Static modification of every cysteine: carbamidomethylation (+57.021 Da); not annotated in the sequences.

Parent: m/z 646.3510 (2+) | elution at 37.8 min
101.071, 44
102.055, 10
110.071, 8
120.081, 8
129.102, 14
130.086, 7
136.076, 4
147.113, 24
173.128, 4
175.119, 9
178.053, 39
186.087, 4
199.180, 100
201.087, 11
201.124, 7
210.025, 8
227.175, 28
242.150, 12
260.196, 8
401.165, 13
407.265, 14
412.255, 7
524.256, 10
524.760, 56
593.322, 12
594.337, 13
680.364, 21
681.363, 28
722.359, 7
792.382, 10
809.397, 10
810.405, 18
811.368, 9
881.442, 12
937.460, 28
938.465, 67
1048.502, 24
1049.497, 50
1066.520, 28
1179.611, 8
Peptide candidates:
1. IIQGAESGEFLK | 0.99
Modified residues: none
Formula: C58H94N14O19
Calculated mass: 1290.6820 Da
Error: +4.2 ppm
Intensity explained: 49%
Cleavages seen: 8 of 11
Protein: Alpha-ketoglutarate decarboxylase (kgd, A0A9R0P5B5)
Protein's organism: Amycolatopsis mediterranei
Precursor neutral mass: 1290.687 Da
What each peak is:
y(1)	147.113
y(2)	260.196
y(3)	407.265
y(6)	680.364
y(7)	809.397
y(9)	937.460
b(2)	227.175
b(4)	412.255
y(1)-H2O	129.102
y(1)-NH3	130.086
y(7)-NH3	792.382
y(10)-NH3	1048.502
y(10)-H2O++	524.256
a(2)	199.180
int. QG	186.087
int. AE	201.087
int. IQ	242.150
imm. Q	101.071
imm. E	102.055
imm. F	120.081

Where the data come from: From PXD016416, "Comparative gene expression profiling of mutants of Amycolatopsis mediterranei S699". Sample source (organism): Amycolatopsis mediterranei S699. Experimental condition: material: cells. Digestion: trypsin. Instrument | Q Exactive.